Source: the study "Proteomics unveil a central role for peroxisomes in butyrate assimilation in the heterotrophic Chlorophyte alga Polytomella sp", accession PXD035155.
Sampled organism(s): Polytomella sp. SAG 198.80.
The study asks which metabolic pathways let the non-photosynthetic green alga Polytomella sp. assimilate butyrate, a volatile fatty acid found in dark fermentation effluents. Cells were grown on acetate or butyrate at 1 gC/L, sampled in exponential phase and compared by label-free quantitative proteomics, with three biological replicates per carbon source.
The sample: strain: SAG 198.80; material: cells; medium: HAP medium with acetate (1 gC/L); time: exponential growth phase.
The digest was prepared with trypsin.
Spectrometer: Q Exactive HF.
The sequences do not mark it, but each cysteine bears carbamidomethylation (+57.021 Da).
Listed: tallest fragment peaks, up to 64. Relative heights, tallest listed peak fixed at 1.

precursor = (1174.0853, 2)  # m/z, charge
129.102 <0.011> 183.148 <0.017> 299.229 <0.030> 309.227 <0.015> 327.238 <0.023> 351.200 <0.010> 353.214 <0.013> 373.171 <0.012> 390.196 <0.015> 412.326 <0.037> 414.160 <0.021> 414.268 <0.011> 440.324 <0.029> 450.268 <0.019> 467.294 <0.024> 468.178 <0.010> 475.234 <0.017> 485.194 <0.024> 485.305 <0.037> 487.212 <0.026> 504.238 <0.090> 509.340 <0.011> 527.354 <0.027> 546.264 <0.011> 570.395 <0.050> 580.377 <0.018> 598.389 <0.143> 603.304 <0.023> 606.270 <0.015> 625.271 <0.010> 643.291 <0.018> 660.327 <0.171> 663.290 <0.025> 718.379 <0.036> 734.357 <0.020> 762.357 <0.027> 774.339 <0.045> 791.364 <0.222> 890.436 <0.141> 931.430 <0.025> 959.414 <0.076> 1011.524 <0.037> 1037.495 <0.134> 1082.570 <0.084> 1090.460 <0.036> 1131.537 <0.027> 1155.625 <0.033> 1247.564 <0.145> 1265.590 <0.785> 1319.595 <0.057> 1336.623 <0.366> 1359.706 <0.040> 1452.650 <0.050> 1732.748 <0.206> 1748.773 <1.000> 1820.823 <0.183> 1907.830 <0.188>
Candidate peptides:
1. KVVISAPSNDAPMFVMGVNNEK | 0.99
PTMs: none | Molecular formula: C102H167N27O32S2 | Theoretical neutral mass: 2346.1712 Da | Mass error: -6.4 ppm | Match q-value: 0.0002
Fragment matches: 129.102 y1-H2O | 309.227 b3-H2O | 327.238 b3 | 373.171 y3-NH3 | 390.196 y3 | 412.326 a4 | 414.160 int PSND | 440.324 b4 | 475.234 int PMFV | 485.194 int PSNDA | 487.212 y4-NH3 | 504.238 y4 | 509.340 b5-H2O | 527.354 b5 | 570.395 a6 | 580.377 b6-H2O | 598.389 b6 | 603.304 y5 | 606.270 int PMFVM | 643.291 y6-NH3 | 660.327 y6 | 663.290 int PMFVMG | 774.339 y7-NH3 | 791.364 y7 | 890.436 y8 | 1011.524 b10 | 1037.495 y9 | 1082.570 b11 | 1247.564 y11-H2O | 1265.590 y11 | 1319.595 y12-NH3 | 1336.623 y12 | 1732.748 y16-NH3 | 1820.823 y17 | 1907.830 y18